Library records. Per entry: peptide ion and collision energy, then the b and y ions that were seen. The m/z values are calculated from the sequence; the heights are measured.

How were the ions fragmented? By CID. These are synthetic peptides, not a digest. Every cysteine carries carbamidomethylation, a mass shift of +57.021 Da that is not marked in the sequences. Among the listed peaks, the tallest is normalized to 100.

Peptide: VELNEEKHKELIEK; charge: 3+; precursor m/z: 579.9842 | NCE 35
229.1183: 14 <b2>
276.1554: 1 <y2>
342.2024: 2 <b3>
380.2342: 1 <y6^2>
448.7636: 2 <y7^2>
502.3235: 2 <y4>
554.2933: 3 <b9^2>
618.8146: 1 <b10^2>
631.3661: 3 <y5>
675.3566: 1 <b11^2>
698.8752: 15 <y11^2>
731.8986: 4 <b12^2>
755.4172: 100 <y12^2>
759.4611: 1 <y6>
796.4199: 7 <b13^2>
819.9385: 17 <y13^2>

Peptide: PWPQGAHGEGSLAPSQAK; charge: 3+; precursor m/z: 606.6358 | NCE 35
284.1393: 12 <b2>
480.7198: 1 <b9^2>
530.2933: 3 <y5>
591.2991: 1 <y12^2>
601.3304: 1 <y6>
644.8071: 2 <b13^2>
655.3284: 1 <y14^2>
767.8840: 100 <y16^2>
858.4680: 1 <y9>
860.9237: 2 <y17^2>

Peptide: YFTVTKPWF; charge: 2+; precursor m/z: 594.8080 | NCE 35
311.1390: 40 <b2>
352.1656: 2 <y2>
412.1867: 18 <b3>
439.7422: 3 <y7^2>
449.2183: 21 <y3>
511.2551: 19 <b4>
512.2686: 19 <b8^2>
513.2764: 2 <y8^2>
577.3133: 35 <y4>
612.3028: 5 <b5>
678.3610: 50 <y5>
740.3978: 12 <b6>
777.4294: 23 <y6>
837.4505: 2 <b7>
878.4771: 100 <y7>
1023.5298: 16 <b8>
1025.5455: 2 <y8>

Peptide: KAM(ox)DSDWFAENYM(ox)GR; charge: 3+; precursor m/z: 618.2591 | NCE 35
175.1190: 1 <y1>
231.6045: 2 <b4^2>
232.1404: 17 <y2>
271.6232: 2 <y4^2>
328.6447: 10 <y5^2>
332.6340: 2 <b6^2>
347.1747: 4 <b3>
379.1758: 24 <y3>
393.1660: 12 <y6^2>
425.6736: 5 <b7^2>
428.6845: 29 <y7^2>
462.2017: 6 <b4>
499.2078: 30 <b8^2>
502.2187: 14 <y8^2>
534.7264: 52 <b9^2>
542.2391: 43 <y4>
549.2337: 5 <b5>
595.2584: 13 <y9^2>
599.2477: 80 <b10^2>
652.7719: 2 <y10^2>
656.2820: 100 <y5>
664.2607: 10 <b6>
696.2879: 3 <y11^2>
737.8008: 46 <b12^2>
753.8013: 4 <y12^2>
785.3246: 52 <y6>
811.3185: 41 <b13^2>
827.3190: 2 <y13^2>
839.8292: 29 <b14^2>
850.3400: 47 <b7>
856.3618: 42 <y7>
862.8376: 14 <y14^2>
997.4084: 42 <b8>
1003.4302: 3 <y8>
1068.4456: 18 <b9>
1197.4882: 4 <b10>

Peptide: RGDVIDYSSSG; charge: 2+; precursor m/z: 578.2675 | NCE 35
214.1299: 9 <b2>
250.1034: 11 <y3>
337.1354: 26 <y4>
410.2034: 9 <b7^2>
428.2252: 9 <b4>
453.7194: 34 <b8^2>
497.2354: 9 <b9^2>
500.1987: 26 <y5>
540.7515: 20 <b10^2>
541.3093: 60 <b5>
615.2256: 31 <y6>
656.3362: 37 <b6>
728.3098: 9 <y7>
819.3995: 100 <b7>
906.4316: 69 <b8>
993.4636: 91 <b9>

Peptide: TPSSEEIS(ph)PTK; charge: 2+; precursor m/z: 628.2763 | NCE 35
199.1077: 27 <b2>
248.1605: 6 <y2>
286.1397: 16 <b3>
313.1515: 1 <y5^2>
345.2133: 57 <y3>
373.1718: 10 <b4>
442.1941: 4 <y7^2>
485.7101: 5 <y8^2>
502.2144: 23 <b5>
512.2116: 60 <y4>
529.2261: 89 <y9^2>
577.7525: 100 <y10^2>
631.2570: 2 <b6>
744.3410: 27 <b7>
754.3383: 16 <y6>
883.3809: 22 <y7>
911.3394: 4 <b8>
970.4129: 40 <y8>
1008.3922: 1 <b9>
1057.4449: 55 <y9>
1109.4398: 3 <b10>
1154.4977: 3 <y10>

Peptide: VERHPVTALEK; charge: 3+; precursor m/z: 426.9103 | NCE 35
147.1128: 5 <y1>
261.6428: 6 <b4^2>
276.1554: 2 <y2>
310.1692: 5 <b5^2>
359.7034: 17 <b6^2>
379.2263: 100 <y7^2>
385.2194: 5 <b3>
389.2395: 4 <y3>
410.2272: 4 <b7^2>
445.7458: 20 <b8^2>
460.2766: 4 <y4>
502.2878: 19 <b9^2>
522.2783: 60 <b4>
525.8063: 7 <y9^2>
561.3243: 49 <y5>
566.8091: 32 <b10^2>
590.3276: 6 <y10^2>
660.3926: 5 <y6>
718.3995: 3 <b6>
757.4454: 5 <y7>

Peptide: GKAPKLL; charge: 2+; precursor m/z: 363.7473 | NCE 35
132.1019: 7 <y1>
186.1237: 48 <b2>
235.6705: 1 <y4^2>
245.1860: 11 <y2>
257.1608: 15 <b3>
298.2000: 16 <b6^2>
335.2365: 5 <y6^2>
354.2136: 13 <b4>
373.2809: 8 <y3>
470.3337: 55 <y4>
482.3085: 11 <b5>
541.3708: 100 <y5>
595.3926: 15 <b6>

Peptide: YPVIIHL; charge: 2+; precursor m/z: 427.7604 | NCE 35
132.1019: 1 <y1>
261.1234: 17 <b2>
269.1608: 5 <y2>
297.7023: 4 <y5^2>
346.2287: 100 <y6^2>
360.1918: 7 <b3>
362.2130: 21 <b6^2>
382.2449: 10 <y3>
473.2758: 3 <b4>
495.3289: 16 <y4>
586.3599: 4 <b5>
594.3973: 51 <y5>
691.4501: 17 <y6>
723.4188: 7 <b6>

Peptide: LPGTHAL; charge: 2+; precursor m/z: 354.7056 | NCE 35
132.1019: 1 <y1>
203.1390: 3 <y2>
211.1441: 8 <b2>
289.1583: 8 <b6^2>
298.1635: 100 <y6^2>
340.1979: 1 <y3>
498.2671: 25 <y5>
506.2722: 4 <b5>
577.3093: 3 <b6>
595.3198: 28 <y6>

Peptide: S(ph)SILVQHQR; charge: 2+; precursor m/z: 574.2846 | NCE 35
175.1190: 6 <y1>
255.0377: 4 <b2>
284.6512: 4 <y4^2>
303.1775: 37 <y2>
334.1854: 5 <y5^2>
368.1217: 94 <b3>
390.7274: 43 <y6^2>
423.1995: 1 <b7^2>
440.2365: 55 <y3>
447.2694: 49 <y7^2>
481.2058: 36 <b4>
487.2288: 2 <b8^2>
490.7854: 99 <y8^2>
568.2950: 76 <y4>
580.2742: 4 <b5>
667.3634: 97 <y5>
708.3328: 3 <b6>
780.4475: 100 <y6>
845.3917: 18 <b7>
893.5316: 2 <y7>
973.4503: 9 <b8>

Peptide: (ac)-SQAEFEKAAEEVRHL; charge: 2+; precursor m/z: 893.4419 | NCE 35
258.1085: 3 <b2>
269.1608: 6 <y2>
329.1456: 29 <b3>
425.2619: 17 <y3>
458.1881: 39 <b4>
524.3303: 40 <y4>
526.7960: 7 <y9^2>
591.3173: 3 <y10^2>
605.2566: 20 <b5>
653.3729: 38 <y5>
664.8515: 20 <y11^2>
729.3728: 8 <y12^2>
734.2991: 10 <b6>
759.3652: 19 <b13^2>
764.8914: 14 <y13^2>
782.4155: 36 <y6>
827.8947: 69 <b14^2>
828.9207: 15 <y14^2>
853.4526: 79 <y7>
862.3941: 3 <b7>
924.4897: 100 <y8>
933.4312: 22 <b8>
1004.4683: 12 <b9>
1052.5847: 60 <y9>
1133.5110: 9 <b10>
1181.6273: 33 <y10>
1262.5536: 6 <b11>
1328.6957: 26 <y11>
1361.6219: 4 <b12>
1457.7383: 10 <y12>
1517.7230: 17 <b13>
1528.7754: 5 <y13>

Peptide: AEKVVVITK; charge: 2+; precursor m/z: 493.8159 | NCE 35
147.1128: 4 <y1>
201.0870: 8 <b2>
248.1605: 15 <y2>
329.1819: 9 <b3>
361.2445: 14 <y3>
393.7760: 100 <y7^2>
420.7631: 2 <b8^2>
428.2504: 40 <b4>
458.2973: 10 <y8^2>
460.3130: 21 <y4>
527.3188: 9 <b5>
559.3813: 75 <y5>
626.3872: 9 <b6>
658.4498: 91 <y6>
739.4713: 14 <b7>
786.5447: 33 <y7>
840.5189: 9 <b8>

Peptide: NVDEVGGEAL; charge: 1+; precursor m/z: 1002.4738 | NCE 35
458.1881: 3 <b4>
545.2930: 3 <y6>
557.2566: 5 <b5>
614.2780: 11 <b6>
671.2995: 2 <b7>
789.3625: 4 <y8>
800.3421: 30 <b8>
871.3792: 100 <b9>